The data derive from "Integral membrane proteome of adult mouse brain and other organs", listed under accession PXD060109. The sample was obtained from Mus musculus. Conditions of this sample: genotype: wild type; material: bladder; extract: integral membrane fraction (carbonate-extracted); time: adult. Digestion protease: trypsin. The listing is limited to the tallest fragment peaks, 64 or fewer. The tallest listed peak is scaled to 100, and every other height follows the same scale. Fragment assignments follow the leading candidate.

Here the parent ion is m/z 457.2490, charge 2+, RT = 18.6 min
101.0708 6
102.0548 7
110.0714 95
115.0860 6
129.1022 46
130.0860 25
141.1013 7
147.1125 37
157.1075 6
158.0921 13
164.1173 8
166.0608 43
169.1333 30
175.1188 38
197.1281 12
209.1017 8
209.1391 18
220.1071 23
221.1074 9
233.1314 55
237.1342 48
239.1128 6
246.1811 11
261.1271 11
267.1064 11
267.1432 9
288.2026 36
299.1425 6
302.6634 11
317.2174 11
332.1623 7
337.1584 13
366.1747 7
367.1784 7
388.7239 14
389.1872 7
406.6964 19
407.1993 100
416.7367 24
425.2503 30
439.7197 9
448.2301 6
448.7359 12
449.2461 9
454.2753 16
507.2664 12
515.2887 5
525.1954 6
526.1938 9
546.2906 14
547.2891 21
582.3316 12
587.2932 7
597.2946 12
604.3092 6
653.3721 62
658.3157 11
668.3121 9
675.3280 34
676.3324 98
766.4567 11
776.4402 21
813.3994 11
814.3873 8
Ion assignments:
* 101.0708 = imm(Q)
* 110.0714 = imm(H)
* 129.1022 = y1-H2O
* 130.0860 = y1-NH3
* 147.1125 = y1
* 197.1281 = b2-CH4SO
* 233.1314 = a2
* 246.1811 = y2
* 261.1271 = b2
* 299.1425 = b5(2+)
* 317.2174 = y3
* 332.1623 = b3
* 337.1584 = int(AQH)
* 425.2503 = p-CH4SO(2+)
* 448.7359 = p-NH3(2+)
* 454.2753 = y4
* 582.3316 = y5
* 653.3721 = y6
* 668.3121 = b6
* 766.4567 = y7
Sequence: M[+15.9949]LAQHAVK, very high, 99%
Modified residues: oxidation on M1; Monoisotopic mass: 912.4851 Da; Mass error: -1.8 ppm; Explained intensity: 37%; From protein: Dolichyl-diphosphooligosaccharide--protein glycosyltransferase subunit 2 (Rpn2, Q9DBG6); Position in protein: 620-627; Organism: Mus musculus; Residues the ladder does not order: none